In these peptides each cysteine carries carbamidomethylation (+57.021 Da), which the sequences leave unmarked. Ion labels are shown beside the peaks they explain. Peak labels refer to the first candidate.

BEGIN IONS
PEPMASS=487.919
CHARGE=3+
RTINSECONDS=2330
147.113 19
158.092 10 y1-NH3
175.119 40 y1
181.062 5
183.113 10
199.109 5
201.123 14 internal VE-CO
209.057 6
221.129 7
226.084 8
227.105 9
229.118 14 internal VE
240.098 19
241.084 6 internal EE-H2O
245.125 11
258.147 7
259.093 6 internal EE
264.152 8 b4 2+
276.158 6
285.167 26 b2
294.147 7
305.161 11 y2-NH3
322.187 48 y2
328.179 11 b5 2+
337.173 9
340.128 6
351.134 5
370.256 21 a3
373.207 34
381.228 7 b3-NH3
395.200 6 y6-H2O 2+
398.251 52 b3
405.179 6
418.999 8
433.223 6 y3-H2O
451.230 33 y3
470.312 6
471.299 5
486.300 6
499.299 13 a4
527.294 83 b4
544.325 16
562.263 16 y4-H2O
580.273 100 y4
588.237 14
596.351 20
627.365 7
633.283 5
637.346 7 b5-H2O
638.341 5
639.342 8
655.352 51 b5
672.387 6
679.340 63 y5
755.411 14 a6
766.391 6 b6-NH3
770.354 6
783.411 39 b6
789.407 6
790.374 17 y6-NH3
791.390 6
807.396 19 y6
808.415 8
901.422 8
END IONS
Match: RQLEQQVEEFR
Posterior probability: 99%
Also possible: nothing close
Molecular formula: C62H100N20O21; Matched intensity: 70%; Specificity: one end was not made by the enzyme; Order not fixed by the main ion series: R1-Q2

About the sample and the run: Organism: Mus musculus. Conditions of this sample: genotype: wild type; material: platelet releasate; treatment: thrombin 0.5 U/ml; time: 5 min; sex: male. The digest was prepared with trypsin. Spectra from Q Exactive HF, fragmentation method HCD.